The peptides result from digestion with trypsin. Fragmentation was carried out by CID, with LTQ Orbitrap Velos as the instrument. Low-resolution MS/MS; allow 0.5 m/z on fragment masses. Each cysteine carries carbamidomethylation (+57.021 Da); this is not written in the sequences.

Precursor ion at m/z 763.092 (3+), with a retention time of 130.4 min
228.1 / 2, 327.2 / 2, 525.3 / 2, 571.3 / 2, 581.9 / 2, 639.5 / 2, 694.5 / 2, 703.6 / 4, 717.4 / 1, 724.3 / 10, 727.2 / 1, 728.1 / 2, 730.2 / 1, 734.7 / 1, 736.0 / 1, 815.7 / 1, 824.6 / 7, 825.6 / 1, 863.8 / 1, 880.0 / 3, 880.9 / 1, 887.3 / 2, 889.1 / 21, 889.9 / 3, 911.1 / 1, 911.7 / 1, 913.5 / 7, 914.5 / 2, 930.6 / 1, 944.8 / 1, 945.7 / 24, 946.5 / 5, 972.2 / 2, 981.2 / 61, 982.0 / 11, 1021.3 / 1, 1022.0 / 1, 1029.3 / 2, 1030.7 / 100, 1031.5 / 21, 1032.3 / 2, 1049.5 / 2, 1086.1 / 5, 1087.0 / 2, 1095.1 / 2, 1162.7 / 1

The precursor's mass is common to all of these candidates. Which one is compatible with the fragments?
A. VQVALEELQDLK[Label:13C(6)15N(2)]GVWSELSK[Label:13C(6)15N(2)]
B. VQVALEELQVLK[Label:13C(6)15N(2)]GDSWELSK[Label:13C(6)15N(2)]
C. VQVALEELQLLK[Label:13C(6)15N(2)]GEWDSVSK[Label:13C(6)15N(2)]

The answer is A, VQVALEELQDLK[Label:13C(6)15N(2)]GVWSELSK[Label:13C(6)15N(2)]. Count of matched b and y ions: 15 for A, 9 for B and 10 for C.

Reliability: firm
Marked peaks: {"639.5": "y11^2", "703.6": "y12^2", "724.3": "y19-H2O^3", "824.6": "y14^2", "880.0": "y15-H2O^2", "889.1": "y15^2", "913.5": "y8", "914.5": "y8 13C", "945.7": "y16^2", "981.2": "y17^2", "1030.7": "y18^2", "1049.5": "y9"}